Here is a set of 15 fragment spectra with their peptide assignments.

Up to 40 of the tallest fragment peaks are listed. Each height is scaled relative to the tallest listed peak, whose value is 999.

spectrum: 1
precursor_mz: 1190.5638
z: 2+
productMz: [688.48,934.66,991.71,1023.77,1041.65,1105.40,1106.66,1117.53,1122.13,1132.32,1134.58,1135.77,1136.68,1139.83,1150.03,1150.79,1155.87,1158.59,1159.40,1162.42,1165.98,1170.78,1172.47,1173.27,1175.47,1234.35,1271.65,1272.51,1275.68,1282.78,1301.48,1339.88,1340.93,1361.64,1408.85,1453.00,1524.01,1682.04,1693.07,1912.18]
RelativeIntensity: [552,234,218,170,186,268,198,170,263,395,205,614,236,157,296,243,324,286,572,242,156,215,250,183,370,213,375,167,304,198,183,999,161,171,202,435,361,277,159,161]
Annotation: y_6 688.48, y_8 +FV 934.66, y_9 +G 991.71, y_11 +GS 1135.77, y_12 +M[+15.9949] 1282.78, y_13 +G 1339.88, y_14 +L 1453.00, y_15 +A 1524.01, y_17 +GT 1682.04, y_19 +DD 1912.18, y_23++ 1162.42, b_11 1041.65, b_18 1693.07, b_11-H2O 1023.77, y_11 13C 1136.68, y_13 13C 1340.93
Peptide matches: {"GLGLQDDGTALGM[+15.9949]GSGFVGQEQAR": 0.99}
Cleavages seen: 11 of 23 | Organism: Selaginella moellendorffii | Stretches of unproven order: L2-Q5, G8-T9, G14-S15, F17-V18, G19-R24

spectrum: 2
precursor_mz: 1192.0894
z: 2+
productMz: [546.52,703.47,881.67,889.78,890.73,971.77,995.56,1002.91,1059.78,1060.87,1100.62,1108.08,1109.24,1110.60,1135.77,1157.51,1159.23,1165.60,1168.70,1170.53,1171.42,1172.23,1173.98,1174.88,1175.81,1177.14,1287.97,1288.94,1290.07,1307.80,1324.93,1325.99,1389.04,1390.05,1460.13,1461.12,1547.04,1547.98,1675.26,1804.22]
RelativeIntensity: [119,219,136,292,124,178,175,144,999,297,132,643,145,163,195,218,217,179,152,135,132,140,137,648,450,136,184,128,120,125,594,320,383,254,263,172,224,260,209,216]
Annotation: y_8 889.78, y_9 +L 1002.91, y_10 +G 1059.78, y_11 +D 1174.88, y_12 +L 1287.97, y_13 +T 1389.04, y_14 +A 1460.13, y_15 +S 1547.04, y_16 +Q 1675.26, y_17 +E 1804.22, b_12 1324.93, y_19-H2O++ 971.77, b_12-NH3 1307.80, y_8 13C 890.73, y_10 13C 1060.87, y_11 13C 1175.81, y_12 13C 1288.94, b_12 13C 1325.99, y_13 13C 1390.05, y_14 13C 1461.12, y_15 13C 1547.98
Peptide matches: {"YPYGVEQSATLDGLSVEQIDAK": 0.99}
Cleavages seen: 10 of 21 | Organism: Selaginella moellendorffii | Stretches of unproven order: Y1-V5, S15-K22

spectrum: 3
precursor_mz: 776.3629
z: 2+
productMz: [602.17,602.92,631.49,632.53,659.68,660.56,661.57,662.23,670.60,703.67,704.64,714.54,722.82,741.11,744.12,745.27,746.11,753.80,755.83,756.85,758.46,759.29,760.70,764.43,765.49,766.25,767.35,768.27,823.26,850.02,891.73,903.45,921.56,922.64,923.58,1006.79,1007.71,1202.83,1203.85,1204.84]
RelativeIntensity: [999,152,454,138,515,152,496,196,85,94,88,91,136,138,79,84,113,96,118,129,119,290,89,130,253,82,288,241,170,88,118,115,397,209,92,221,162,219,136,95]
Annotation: y_6 631.49, y_8 +IM[+15.9949] 891.73, y_9 +D 1006.79, y_11 +PV 1202.83, y_11++ 602.17, y_12++ +D 659.68, b_6 661.57, b_8 +IM[+15.9949] 921.56, y_6 13C 632.53, b_8 13C 922.64, y_9 13C 1007.71, y_11 13C 1203.85
Peptide matches: {"SFDPVDIM[+15.9949]PGGSWK": 0.90}
Cleavages seen: 5 of 13 | Stretches of unproven order: S1-F2, P4-V5, I7-M8, P9-K14

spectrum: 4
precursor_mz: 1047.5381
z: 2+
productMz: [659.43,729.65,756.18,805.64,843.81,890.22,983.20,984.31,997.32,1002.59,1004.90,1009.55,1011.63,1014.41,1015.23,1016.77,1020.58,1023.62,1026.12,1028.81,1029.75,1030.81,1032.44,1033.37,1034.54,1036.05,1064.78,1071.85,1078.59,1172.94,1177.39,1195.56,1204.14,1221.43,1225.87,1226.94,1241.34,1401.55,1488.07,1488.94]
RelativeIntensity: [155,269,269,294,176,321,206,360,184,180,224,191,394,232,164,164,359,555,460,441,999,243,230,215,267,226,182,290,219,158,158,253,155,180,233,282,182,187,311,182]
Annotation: y_7 729.65, y_11 1071.85, y_12 +T 1172.94, y_15 +PAF 1488.07, b_11 1023.62, y_15 13C 1488.94
Peptide matches: {"AGPVGPQPAFTPSGTPESGIAR": 0.90}
Cleavages seen: 4 of 21 | Organism: Selaginella moellendorffii | Stretches of unproven order: A1-Q7, P8-F10, P12-T15, P16-R22

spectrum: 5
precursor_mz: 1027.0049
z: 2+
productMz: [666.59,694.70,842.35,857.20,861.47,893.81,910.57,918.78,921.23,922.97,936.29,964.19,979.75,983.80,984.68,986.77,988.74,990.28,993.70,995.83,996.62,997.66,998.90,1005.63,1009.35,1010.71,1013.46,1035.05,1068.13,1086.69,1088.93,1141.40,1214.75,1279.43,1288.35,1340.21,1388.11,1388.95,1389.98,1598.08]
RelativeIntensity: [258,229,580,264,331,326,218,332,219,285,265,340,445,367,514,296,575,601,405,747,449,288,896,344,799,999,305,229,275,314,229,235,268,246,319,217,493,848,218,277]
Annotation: y_7 861.47, y_12 1388.11, y_12++ 694.70, y_14 +PI 1598.08, b_7 666.59, b_10 +PET 993.70, b_14 1388.95, b_14 13C 1389.98
Peptide matches: {"AAAQNPIPETQAPVDDM[+15.9949]IR": 0.90}
Cleavages seen: 5 of 18 | Organism: Selaginella moellendorffii | Stretches of unproven order: A1-N5, P6-I7, P8-T10, Q11-A12, P13-V14, D15-R19

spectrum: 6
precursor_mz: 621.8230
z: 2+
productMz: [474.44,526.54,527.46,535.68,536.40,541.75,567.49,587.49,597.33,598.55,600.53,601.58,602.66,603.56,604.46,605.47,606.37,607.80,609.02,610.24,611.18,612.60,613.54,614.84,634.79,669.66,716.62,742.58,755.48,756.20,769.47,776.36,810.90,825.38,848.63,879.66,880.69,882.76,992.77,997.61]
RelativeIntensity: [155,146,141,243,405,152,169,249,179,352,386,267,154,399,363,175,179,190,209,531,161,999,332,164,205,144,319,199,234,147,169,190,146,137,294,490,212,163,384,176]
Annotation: y_4 474.44, y_5 +L 587.49, y_6 +E 716.62, y_7 +Y 879.66, y_8 +L 992.77, b_4 527.46, b_6 +EL 769.47, b_7 +I 882.76, b_8 +D 997.61, y_7 13C 880.69
Peptide matches: {"SYLYELIDAR": 0.99}
Cleavages seen: 7 of 9 | Stretches of unproven order: S1-Y2, A9-R10

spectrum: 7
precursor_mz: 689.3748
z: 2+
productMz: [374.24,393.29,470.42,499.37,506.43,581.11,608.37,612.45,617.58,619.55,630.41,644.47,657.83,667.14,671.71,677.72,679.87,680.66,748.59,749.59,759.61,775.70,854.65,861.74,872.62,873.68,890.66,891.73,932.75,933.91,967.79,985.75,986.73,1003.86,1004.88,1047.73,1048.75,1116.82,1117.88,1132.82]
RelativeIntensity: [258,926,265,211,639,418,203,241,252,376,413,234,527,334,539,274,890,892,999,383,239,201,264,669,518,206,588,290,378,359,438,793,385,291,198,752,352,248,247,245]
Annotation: y_3 +FAR 393.29, y_4 +I 506.43, y_5 +L 619.55, y_6 +E 748.59, y_7 +L 861.74, y_8 +A 932.75, y_9 +D 1047.73, y_11++ +SV 617.58, b_7 630.41, b_8 +E 759.61, b_9 +L 872.62, b_10 +I 985.75, b_11 +F 1132.82, b_6-H2O 499.37, b_7-H2O 612.45, b_9-H2O 854.65, prec-H2O++ 680.66, y_6 13C 749.59, b_9 13C 873.68, b_10 13C 986.73, y_9 13C 1048.75
Peptide matches: {"SGSVDALELIFAR": 0.99}
Cleavages seen: 9 of 12 | Organism: Selaginella moellendorffii | Stretches of unproven order: S1-G2, S3-V4, A12-R13

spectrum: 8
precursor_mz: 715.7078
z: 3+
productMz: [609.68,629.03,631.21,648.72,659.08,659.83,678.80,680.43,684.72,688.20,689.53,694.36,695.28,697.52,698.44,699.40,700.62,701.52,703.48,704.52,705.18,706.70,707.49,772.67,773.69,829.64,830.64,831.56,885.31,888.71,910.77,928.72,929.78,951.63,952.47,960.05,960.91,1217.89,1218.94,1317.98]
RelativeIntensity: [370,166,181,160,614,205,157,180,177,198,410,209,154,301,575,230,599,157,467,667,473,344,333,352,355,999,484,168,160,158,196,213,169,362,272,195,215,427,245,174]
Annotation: y_7 772.67, y_8 +G 829.64, y_9 +V 928.72, y_14++ 700.62, y_19++ 960.05, b_6 689.53, b_12 1217.89, b_12++ 609.68, b_13++ +V 659.08, b_16++ +GGD 773.69, b_19++ +LNE 951.63, y_9-H2O 910.77, b_14-H2O++ 678.80, y_8 13C 830.64, b_12 13C 1218.94
Peptide matches: {"ILYDAIGTLADAVGGDLNEPK": 0.90}
Cleavages seen: 8 of 20 | Organism: Selaginella moellendorffii | Stretches of unproven order: Y3-I6, T8-A12, G15-D16, L17-E19, P20-K21

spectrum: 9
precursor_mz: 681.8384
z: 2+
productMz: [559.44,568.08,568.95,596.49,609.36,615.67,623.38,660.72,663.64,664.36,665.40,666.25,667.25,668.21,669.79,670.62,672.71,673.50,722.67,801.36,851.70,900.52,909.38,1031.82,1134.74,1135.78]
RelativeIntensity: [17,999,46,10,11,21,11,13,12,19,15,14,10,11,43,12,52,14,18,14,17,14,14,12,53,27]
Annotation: y_9 1134.74, y_9++ 568.08, y_10-H2O++ 615.67, y_9 13C 1135.78
Peptide matches: {"DIPWENYLNAK": 0.90}
Cleavages seen: 1 of 10 | Stretches of unproven order: D1-I2, P3-K11

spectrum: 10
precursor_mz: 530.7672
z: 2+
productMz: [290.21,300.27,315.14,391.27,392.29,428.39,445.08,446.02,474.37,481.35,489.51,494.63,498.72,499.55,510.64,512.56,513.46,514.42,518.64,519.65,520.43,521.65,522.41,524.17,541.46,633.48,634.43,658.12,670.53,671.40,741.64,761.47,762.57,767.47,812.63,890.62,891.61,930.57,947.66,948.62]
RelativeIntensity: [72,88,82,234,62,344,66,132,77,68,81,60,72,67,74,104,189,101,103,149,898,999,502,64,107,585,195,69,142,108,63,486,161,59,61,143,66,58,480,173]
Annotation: y_2 +DR 290.21, y_3 +T 391.27, y_4 +E 520.43, y_5 +I 633.48, y_6 +Q 761.47, y_7 +E 890.62, y_7++ 446.02, y_8 +G 947.66, y_8++ 474.37, b_3 +IGE 300.27, b_4 +Q 428.39, b_5 +I 541.46, b_6 +E 670.53, y_8-NH3 930.57, a_5 513.46, prec-H2O++ 521.65, y_3 13C 392.29, y_5 13C 634.43, y_6 13C 762.57, y_7 13C 891.61, y_8 13C 948.62
Peptide matches: {"IGEQIETDR": 0.99}
Cleavages seen: 7 of 8 | Stretches of unproven order: D8-R9

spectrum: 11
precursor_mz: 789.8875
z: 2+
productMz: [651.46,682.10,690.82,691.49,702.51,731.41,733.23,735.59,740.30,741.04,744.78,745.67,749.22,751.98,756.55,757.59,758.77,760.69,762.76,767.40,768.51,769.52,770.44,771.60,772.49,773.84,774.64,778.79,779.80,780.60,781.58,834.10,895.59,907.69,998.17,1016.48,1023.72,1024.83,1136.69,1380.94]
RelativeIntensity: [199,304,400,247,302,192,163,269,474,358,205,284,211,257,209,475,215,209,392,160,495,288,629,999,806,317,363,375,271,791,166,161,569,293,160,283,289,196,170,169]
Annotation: y_5 651.46, y_6 +E 780.60, y_7 +D 895.59, y_8 +K 1023.72, y_9 +L 1136.69, y_11 +ED 1380.94, y_6 13C 781.58, y_8 13C 1024.83
Peptide matches: {"VVEDLKDESEPYR": 0.99}
Cleavages seen: 6 of 12 | Stretches of unproven order: E3-D4, S9-R13

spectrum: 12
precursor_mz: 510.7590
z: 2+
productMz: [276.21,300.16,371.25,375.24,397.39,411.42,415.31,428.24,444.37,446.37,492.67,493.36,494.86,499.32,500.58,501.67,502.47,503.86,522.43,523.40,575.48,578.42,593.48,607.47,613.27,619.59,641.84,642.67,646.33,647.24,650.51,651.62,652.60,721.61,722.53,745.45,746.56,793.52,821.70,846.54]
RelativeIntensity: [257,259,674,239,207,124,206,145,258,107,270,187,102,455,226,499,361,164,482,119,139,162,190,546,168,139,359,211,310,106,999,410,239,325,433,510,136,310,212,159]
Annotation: y_2 +TR 276.21, y_3 +V 375.24, y_4 +F 522.43, y_5 +A 593.48, y_6 +G 650.51, y_7 +A 721.61, b_3 +[+42.0106]-ADA 300.16, b_4 +A 371.25, b_5 +G 428.24, b_6 +A 499.32, b_7 +F 646.33, b_8 +V 745.45, b_9 +T 846.54, prec-H2O++ 501.67, y_4 13C 523.40, b_7 13C 647.24, y_6 13C 651.62, b_8 13C 746.56
Peptide matches: {"[+42.0106]-ADAAGAFVTR": 0.99}
Cleavages seen: 7 of 9 | Stretches of unproven order: A1-A3

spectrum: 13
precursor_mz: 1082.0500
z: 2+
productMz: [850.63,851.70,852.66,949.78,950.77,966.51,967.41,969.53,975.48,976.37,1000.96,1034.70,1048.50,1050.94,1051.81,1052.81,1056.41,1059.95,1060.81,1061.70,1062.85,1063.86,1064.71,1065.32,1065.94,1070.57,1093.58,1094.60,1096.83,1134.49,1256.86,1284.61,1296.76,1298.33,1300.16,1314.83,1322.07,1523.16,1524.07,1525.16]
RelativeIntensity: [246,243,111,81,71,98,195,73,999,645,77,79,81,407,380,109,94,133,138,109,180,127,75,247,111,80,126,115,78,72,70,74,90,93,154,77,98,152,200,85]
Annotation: y_9 850.63, y_10 +V 949.78, y_11 +T 1050.94, y_14 +GTI 1322.07, y_16 +SN 1523.16, y_20++ 975.48, b_10 1000.96, b_11-NH3 1096.83
Peptide matches: {"LTPDDVSNGTITVSNFGAIGGK": 0.90}
Cleavages seen: 7 of 21 | Stretches of unproven order: L1-T2, P3-V6, S7-N8, G9-T10, S14-K22

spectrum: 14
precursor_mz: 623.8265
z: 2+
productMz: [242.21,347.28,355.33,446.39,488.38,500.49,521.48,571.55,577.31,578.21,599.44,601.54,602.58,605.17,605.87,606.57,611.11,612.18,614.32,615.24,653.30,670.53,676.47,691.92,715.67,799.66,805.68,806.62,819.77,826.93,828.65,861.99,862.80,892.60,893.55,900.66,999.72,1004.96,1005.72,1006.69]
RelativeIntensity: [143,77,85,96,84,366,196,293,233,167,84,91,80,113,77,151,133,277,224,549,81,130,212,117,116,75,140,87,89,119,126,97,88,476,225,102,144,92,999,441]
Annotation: y_3 +DGR 347.28, y_4 +V 446.39, y_5 +M 577.31, y_6 +V 676.47, y_7 +E 805.68, y_8 +S 892.60, y_9 +L 1005.72, b_2 +LQ 242.21, b_3 +L 355.33, b_5 +SE 571.55, b_6 +V 670.53, b_8 +MV 900.66, prec-H2O++ 615.24, y_7 13C 806.62, y_8 13C 893.55, y_9 13C 1006.69
Peptide matches: {"LQLSEVMVDGR": 0.99}
Cleavages seen: 7 of 10 | Organism: Selaginella moellendorffii | Stretches of unproven order: L1-Q2, D9-R11

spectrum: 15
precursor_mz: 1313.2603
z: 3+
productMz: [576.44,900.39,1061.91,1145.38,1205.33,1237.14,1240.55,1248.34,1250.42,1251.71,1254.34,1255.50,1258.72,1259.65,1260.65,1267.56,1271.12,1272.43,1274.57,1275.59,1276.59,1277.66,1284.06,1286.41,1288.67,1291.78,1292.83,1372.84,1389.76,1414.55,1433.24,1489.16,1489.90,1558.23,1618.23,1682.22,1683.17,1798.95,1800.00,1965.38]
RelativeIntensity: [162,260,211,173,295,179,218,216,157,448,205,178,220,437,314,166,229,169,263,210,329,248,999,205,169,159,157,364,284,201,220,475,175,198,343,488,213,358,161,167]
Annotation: y_5 576.44, y_12 1372.84, b_15 1798.95, b_18++ +PPE 1061.91, b_22++ 1248.34, b_23++ +A 1284.06, b_25++ +PD 1389.76, b_27++ +VV 1489.16, b_29++ +EE 1618.23, b_30++ +Q 1682.22, y_11-NH3 1258.72, b_34+++ or y_23-H2O++ 1288.67, b_15 13C 1800.00
Peptide matches: {"KISGDDVSELHYQYYPPESQASAPDVVEEQPM[+15.9949]QQG": 0.90}
Cleavages seen: 8 of 34 | Stretches of unproven order: K1-Y15, P16-E18, S19-S22, P24-D25, P31-G35

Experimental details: Sample from Selaginella moellendorffii. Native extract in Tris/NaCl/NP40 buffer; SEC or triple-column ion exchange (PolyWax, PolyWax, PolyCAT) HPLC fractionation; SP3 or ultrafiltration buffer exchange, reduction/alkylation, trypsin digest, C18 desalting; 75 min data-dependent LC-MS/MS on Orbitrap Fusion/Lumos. The sample was digested using trypsin. Acquisition was done on Orbitrap Fusion Lumos. The fragment scans are low resolution (about ±0.5 m/z).